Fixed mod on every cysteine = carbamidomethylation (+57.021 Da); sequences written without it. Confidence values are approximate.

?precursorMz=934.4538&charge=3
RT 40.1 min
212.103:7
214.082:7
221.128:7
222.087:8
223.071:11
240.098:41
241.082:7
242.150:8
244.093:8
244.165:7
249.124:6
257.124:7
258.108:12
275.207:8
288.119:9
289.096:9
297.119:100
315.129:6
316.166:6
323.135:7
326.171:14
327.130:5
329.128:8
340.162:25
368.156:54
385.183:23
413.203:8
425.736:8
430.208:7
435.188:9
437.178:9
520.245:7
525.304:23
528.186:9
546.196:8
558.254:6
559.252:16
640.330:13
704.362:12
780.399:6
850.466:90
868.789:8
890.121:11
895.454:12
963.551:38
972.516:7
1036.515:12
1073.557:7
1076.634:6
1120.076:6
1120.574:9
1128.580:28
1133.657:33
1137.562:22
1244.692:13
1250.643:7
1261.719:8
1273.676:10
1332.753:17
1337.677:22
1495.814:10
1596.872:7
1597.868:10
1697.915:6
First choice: EQGACPAFNETTYAQGILPIDSYKK
Estimated probability: 99%
Chemical formula: C124H189N31O41S
Calculated mass: 2800.3378 Da
Share of listed intensity explained: 70%
Protein match: Ribonucleoside-diphosphate reductase (nrdA, B6EN43)
Protein positions: 561-585
Species: Aliivibrio salmonicida
Order taken from the database: E1-Q2, A4-C5, P6-E10, P19-I20, S22-Y23
Fragment assignments: 275.21 y(2), 525.30 y(4), 640.33 y(5), 850.47 y(7), 425.74 y(7)^2, 963.55 y(8), 1076.63 y(9), 1133.66 y(10), 1261.72 y(11), 1332.75 y(12), 1495.81 y(13), 1596.87 y(14), 1697.92 y(15), 1128.58 y(20)^2, 258.11 b(2), 315.13 b(3), 546.20 b(5), 1244.69 y(11)-NH3, 1120.08 y(20)-NH3^2, 240.10 b(2)-H2O, 241.08 b(2)-NH3, 297.12 b(3)-H2O, 368.16 b(4)-H2O, 528.19 b(5)-H2O, 244.09 internal-NE, 257.12 internal-QGA, 289.10 internal-GAC, 316.17 internal-PAF, 326.17 internal-PID, 329.13 internal-ACP, 413.20 internal-PIDS, 430.21 internal-PAFN, 559.25 internal-PAFNE, 704.36 internal-PIDSYK, 1120.57 y(20)-NH3^2 iso1, 1597.87 y(14) iso1

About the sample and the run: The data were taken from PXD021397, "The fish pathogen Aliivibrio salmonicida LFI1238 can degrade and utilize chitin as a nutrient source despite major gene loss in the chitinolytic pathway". The sample under study is from Aliivibrio salmonicida LFI1238. Recorded for this sample: strain: LFI1238; medium: minimal medium with 1% beta-chitin as sole carbon source; time: mid-exponential phase. enzyme=trypsin. Acquisition details: instrument Q Exactive, fragmentation HCD.